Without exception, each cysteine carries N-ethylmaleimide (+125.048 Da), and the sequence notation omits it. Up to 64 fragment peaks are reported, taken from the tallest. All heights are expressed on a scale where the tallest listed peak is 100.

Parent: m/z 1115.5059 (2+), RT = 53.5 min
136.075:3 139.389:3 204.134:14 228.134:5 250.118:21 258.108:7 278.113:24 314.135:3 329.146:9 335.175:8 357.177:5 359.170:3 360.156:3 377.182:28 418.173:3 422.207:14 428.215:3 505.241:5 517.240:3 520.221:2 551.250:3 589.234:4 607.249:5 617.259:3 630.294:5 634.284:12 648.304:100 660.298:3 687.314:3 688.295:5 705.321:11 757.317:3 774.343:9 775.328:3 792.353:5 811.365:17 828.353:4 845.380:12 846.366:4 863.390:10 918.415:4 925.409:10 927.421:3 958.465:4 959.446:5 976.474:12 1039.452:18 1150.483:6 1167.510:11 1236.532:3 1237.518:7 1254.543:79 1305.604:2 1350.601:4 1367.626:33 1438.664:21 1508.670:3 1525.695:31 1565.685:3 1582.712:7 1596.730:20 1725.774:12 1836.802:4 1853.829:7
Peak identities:
204.134,y2 +GK
335.175,y3 +M
422.207,y4 +S
551.250,y5 +E
648.304,y6 +P
811.365,y7 +Y
925.409,y8 +N
1039.452,y9 +N
1167.510,y10 +Q
1254.543,y11 +S
1367.626,y12 +I
1438.664,y13 +A
1525.695,y14 +S
1596.730,y15 +A
1725.774,y16 +E
1853.829,y17 +Q
927.421,y17++
278.113,b2 +NY
377.182,b3 +V
505.241,b4 +Q
634.284,b5 +E
705.321,b6 +A
792.353,b7 +S
863.390,b8 +A
976.474,b9 +I
1305.604,b12 +SQN
1582.712,b14 +NY
630.294,y6-H2O
1150.483,y10-NH3
1236.532,y11-H2O
1237.518,y11-NH3
1350.601,y12-NH3
1508.670,y14-NH3
1836.802,y17-NH3
918.415,y17-H2O++
359.170,b3-H2O
360.156,b3-NH3
617.259,b5-NH3
687.314,b6-H2O
688.295,b6-NH3
774.343,b7-H2O
775.328,b7-NH3
845.380,b8-H2O
846.366,b8-NH3
958.465,b9-H2O
959.446,b9-NH3
1565.685,b14-NH3
250.118,a2
228.134,internal VQ
258.108,internal QE
314.135,internal PES
329.146,internal QEA
357.177,internal VQE
428.215,internal VQEA
136.075,imm(Y)
Proposed peptide: NYVQEASAISQNNYPESMGK (99%)
Molecular formula: C94H144N26O35S
Share of listed intensity explained: 96%
Cleavages seen: 17 of 19
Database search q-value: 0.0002
Neutral mass: 2228.997 Da

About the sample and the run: The study covers Yarrowia lipolytica and Rhodotorula toruloides. The sample: strain: IFO0880; material: cells; method: label-free data-dependent acquisition, Orbitrap Fusion Lumos. The proteins underwent trypsin digestion. Fragmentation method: HCD.